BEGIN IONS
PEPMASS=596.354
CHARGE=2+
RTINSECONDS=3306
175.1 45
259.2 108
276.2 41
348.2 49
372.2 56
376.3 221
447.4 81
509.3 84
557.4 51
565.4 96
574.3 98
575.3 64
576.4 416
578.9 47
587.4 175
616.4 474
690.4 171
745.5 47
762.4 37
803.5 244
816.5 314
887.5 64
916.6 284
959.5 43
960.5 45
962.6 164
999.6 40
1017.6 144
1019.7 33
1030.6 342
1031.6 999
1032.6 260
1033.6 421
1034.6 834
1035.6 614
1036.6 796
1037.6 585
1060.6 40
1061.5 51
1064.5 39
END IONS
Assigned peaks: 175.1 -> y1 | 276.2 -> y2 | 616.4 -> y6 | 745.5 -> y7 | 816.5 -> y8 | 376.3 -> b1 | 447.4 -> b2 | 576.4 -> b3 | 690.4 -> b5 | 803.5 -> b6 | 916.6 -> b7 | 1017.6 -> b8 | 259.2 -> y2-NH3 | 372.2 -> y3-NH3 | 999.6 -> b8-H2O | 348.2 -> a1 | 587.4 -> prec-H2O++
Putative IDs:
- [+304.2071]-AAEGGLLTR (99%)
Mods: a TMTpro tag on the N-terminus; Calculated mass: 1190.6944 Da; Matched intensity: 33%; Bond coverage: 7 of 8; Species: Streptomyces formicae; Observed mass: 1190.693 Da; Residues the ladder does not order: none

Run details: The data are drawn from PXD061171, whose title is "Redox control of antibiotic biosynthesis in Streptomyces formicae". The sample under study is from Streptomyces formicae. Sample details: material: whole-cell biomass; medium: SFM agar; time: 5 days growth. Proteins were cut into peptides with trypsin. Spectra were acquired by CID fragmentation; the instrument was Orbitrap Eclipse. The fragment scans are low resolution (about ±0.5 m/z).